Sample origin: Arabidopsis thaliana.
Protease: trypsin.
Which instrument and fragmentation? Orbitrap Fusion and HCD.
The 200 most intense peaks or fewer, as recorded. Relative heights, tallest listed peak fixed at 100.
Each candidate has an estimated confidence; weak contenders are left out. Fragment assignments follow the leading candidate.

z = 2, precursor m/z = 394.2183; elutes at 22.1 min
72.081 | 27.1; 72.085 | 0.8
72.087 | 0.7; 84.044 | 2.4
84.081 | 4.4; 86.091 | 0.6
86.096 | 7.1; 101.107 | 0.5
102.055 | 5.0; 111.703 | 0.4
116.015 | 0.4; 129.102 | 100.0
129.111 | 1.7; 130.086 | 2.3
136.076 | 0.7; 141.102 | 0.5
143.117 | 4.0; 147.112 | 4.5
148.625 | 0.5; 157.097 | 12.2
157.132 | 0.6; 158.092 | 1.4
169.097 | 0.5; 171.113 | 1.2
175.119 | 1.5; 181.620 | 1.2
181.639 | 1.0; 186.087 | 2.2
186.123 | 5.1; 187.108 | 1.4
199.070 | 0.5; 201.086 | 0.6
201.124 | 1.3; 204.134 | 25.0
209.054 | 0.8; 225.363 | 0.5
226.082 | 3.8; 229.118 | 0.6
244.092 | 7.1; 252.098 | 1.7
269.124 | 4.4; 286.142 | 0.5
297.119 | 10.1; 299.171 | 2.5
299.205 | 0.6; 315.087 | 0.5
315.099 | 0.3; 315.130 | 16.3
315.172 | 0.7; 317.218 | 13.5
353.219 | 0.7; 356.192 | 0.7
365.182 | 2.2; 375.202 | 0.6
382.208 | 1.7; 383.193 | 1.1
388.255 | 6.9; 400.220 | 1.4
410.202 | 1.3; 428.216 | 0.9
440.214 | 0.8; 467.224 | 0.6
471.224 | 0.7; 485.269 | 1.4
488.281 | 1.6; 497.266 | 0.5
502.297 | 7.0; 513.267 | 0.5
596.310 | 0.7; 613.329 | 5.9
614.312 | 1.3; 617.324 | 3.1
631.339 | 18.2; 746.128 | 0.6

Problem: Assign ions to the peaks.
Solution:
| m/z | ion |
|---|---|
| 147.11 | y1 +K |
| 204.13 | y2 +G |
| 317.22 | y3 +L |
| 388.26 | y4 +A |
| 502.30 | y5 +N |
| 631.34 | y6 +E |
| 157.10 | b2 +GV |
| 286.14 | b3 +E |
| 471.22 | b5 +NA |
| 130.09 | y1-NH3 |
| 186.12 | y2-H2O |
| 187.11 | y2-NH3 |
| 299.21 | y3-H2O |
| 485.27 | y5-NH3 |
| 613.33 | y6-H2O |
| 614.31 | y6-NH3 |
| 129.10 | a2 |
| 143.12 | int(LG-CO) |
| 158.09 | int(NA-CO) |
| 171.11 | int(LG) |
| 186.09 | int(NA) |
| 201.12 | int(VE-CO) |
| 226.08 | int(EN-H2O) |
| 229.12 | int(VE) |
| 244.09 | int(EN) |
| 297.12 | int(ENA-H2O) |
| 299.17 | int(NAL) |
| 315.13 | int(ENA) |
| 356.19 | int(NALG) |
| 428.22 | int(ENAL) |
| 72.08 | immonium V |
| 84.04 | immonium E-H2O |
| 84.08 | immonium K-NH3 |
| 86.10 | immonium L/I |
| 101.11 | immonium K |
| 102.06 | immonium E |

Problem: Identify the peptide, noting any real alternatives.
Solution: GVENALGK
Confidence: 0.99